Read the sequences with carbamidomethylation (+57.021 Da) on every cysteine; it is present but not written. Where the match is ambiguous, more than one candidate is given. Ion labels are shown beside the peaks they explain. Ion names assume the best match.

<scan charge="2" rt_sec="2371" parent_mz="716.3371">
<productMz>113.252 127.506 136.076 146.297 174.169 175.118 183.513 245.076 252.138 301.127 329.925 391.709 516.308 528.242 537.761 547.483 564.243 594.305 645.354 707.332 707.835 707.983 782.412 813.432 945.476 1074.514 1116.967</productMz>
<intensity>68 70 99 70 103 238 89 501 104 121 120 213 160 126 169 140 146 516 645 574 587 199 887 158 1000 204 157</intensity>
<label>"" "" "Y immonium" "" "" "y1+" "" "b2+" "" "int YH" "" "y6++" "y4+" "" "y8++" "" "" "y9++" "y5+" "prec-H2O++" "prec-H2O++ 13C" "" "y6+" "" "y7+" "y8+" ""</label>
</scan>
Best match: EDLEYHELLDR - very high
PTMs: none | Theoretical neutral mass: 1430.6678 Da | Intensity explained: 79% | Backbone bonds with an ion: 7 of 10 | Source protein: Oxysterol-binding protein 1 (OSBP, P22059) | Protein's organism: Homo sapiens | Observed mass: 1430.660 Da | Residues the ladder does not order: E1-D2, L8-D10

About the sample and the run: The sample analysed here came from Homo sapiens. Note that fragmentation was by HCD.